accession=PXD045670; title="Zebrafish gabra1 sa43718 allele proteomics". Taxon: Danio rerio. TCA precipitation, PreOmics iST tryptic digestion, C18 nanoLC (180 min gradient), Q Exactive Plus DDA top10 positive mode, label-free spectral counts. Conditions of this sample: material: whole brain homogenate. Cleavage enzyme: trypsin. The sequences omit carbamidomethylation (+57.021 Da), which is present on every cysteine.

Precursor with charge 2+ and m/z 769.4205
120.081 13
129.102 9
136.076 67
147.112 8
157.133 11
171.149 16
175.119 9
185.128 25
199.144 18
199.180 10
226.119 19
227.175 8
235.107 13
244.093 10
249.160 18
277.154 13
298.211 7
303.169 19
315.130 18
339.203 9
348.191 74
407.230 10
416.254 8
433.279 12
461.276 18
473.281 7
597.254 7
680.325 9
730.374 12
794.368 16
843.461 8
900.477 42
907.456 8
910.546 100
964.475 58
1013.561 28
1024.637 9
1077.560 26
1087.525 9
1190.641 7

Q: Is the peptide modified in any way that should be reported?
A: Yes, it carries oxidation on M12.

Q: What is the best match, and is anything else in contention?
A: IAYLLGLNSADM(ox)LK
Posterior probability: 99%

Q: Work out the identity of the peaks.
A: 129.10: y1-H2O; 136.08: Y immonium; 147.11: y1; 157.13: a2; 185.13: b2; 199.18: internal-LL-CO; 227.18: internal-LL; 235.11: internal-AY; 249.16: internal-YL-CO; 277.15: internal-YL; 348.19: b3; 407.23: y3; 433.28: a4; 461.28: b4; 680.33: y6; 730.37: y7-CH4SO; 794.37: y7; 843.46: y8-CH4SO; 900.48: y9-CH4SO; 907.46: y8; 964.48: y9; 1013.56: y10-CH4SO; 1077.56: y10; 1190.64: y11

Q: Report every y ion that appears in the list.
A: y1, y3, y6, y7, y8, y9, y10 and y11.

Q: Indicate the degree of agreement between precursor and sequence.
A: The m/z calculates to 769.4184, so the error is +2.8 ppm.

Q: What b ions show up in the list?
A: b2, b3 and b4.